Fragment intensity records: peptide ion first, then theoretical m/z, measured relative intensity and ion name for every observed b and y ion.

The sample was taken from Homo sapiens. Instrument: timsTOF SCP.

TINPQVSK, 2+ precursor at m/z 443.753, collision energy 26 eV
329.182 755 b3
333.213 788 y3
461.272 411 y4
558.325 999 y5
672.367 932 y6
785.452 677 y7

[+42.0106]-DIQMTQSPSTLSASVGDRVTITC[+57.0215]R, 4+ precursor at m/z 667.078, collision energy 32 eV
335.150 614 y2
453.253 407 y7^2
539.277 977 y9^2
549.281 538 y4
588.811 478 y10^2
632.327 635 y11^2
650.329 271 y5
667.846 640 y12^2
711.362 999 y13^2
767.904 342 y14^2

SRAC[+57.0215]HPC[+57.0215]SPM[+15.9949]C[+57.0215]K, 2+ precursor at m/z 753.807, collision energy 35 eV
551.232 999 y4
612.267 595 b5
638.264 943 y5
895.347 618 y7
956.383 550 b8